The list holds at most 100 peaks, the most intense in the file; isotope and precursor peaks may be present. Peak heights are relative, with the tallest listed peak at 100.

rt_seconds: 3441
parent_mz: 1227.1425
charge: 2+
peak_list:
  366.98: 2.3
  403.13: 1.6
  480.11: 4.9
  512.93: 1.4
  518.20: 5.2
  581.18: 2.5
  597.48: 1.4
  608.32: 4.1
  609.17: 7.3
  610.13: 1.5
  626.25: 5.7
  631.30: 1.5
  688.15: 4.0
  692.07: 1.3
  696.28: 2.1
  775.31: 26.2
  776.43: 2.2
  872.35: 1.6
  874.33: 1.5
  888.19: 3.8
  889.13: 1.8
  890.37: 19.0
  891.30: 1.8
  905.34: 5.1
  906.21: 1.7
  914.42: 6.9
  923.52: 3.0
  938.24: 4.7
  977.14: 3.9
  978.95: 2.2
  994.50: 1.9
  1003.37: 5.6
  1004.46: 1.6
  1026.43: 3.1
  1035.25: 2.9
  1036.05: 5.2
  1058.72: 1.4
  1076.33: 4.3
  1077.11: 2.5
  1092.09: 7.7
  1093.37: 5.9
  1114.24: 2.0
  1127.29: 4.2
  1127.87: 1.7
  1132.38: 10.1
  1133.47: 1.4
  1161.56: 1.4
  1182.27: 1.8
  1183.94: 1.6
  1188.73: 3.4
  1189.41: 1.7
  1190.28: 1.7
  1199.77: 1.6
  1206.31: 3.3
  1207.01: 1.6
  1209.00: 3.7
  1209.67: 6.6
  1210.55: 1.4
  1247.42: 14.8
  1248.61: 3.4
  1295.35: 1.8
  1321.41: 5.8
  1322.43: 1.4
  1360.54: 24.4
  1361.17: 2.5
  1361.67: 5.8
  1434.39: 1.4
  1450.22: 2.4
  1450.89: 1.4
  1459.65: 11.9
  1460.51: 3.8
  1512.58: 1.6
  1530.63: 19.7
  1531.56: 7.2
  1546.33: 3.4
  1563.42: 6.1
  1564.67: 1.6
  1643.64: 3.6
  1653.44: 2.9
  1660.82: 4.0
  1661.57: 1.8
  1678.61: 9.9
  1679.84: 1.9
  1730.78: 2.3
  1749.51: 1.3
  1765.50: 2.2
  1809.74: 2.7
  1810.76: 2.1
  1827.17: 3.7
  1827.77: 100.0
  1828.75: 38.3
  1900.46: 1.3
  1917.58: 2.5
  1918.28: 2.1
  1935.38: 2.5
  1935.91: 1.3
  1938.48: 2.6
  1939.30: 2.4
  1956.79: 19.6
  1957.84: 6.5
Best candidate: QAAILEPSIAVLDEIDSGLDIDR
Reliability: confident
Other possibilities: -
Molecular formula: C106H177N27O39
Calculated mass: 2452.2697 Da
Backbone bonds with an ion: 16 of 22
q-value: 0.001
Protein match: ABC transporter, ATP-binding protein (yurY, Q9HRV7)
Protein positions: 213-235
Protein's organism: Halobacterium salinarum
Precursor neutral mass: 2452.270 Da
Residues whose order the peaks leave open: Q1-A3, G18-L19, I21-R23
Peak identities: 403.13 y3, 518.20 y4, 688.15 y6, 775.31 y7, 890.37 y8, 1003.37 y9, 1132.38 y10, 1247.42 y11, 1360.54 y12, 1459.65 y13, 1530.63 y14, 1643.64 y15, 1730.78 y16, 1827.77 y17, 914.42 y17(2+), 1956.79 y18, 978.95 y18(2+), 1092.09 y20(2+), 626.25 b6, 923.52 b9, 1093.37 b11, 1678.61 b16, 1935.91 b19, 1809.74 y17-H2O, 366.98 b4-NH3, 480.11 b5-NH3, 608.32 b6-H2O, 609.17 b6-NH3, 905.34 b9-H2O, 1660.82 b16-H2O, 610.13 b6-NH3+i, 776.43 y7+i, 891.30 y8+i, 906.21 b9-H2O+i, 1004.46 y9+i, 1133.47 y10+i, 1248.61 y11+i, 1460.51 y13+i, 1531.56 y14+i, 1828.75 y17+i, 1957.84 y18+i

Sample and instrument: The study covers Halobacterium salinarum and Homo sapiens. Recorded for this sample: strain: NRC-1; material: gas vesicle-depleted cell lysate; medium: complex Halobacterium medium with trace metals (CM+). Proteins were proteolysed with trypsin. Instrument and fragmentation method: LTQ Orbitrap, CID. Low-resolution MS/MS; allow 0.5 m/z on fragment masses.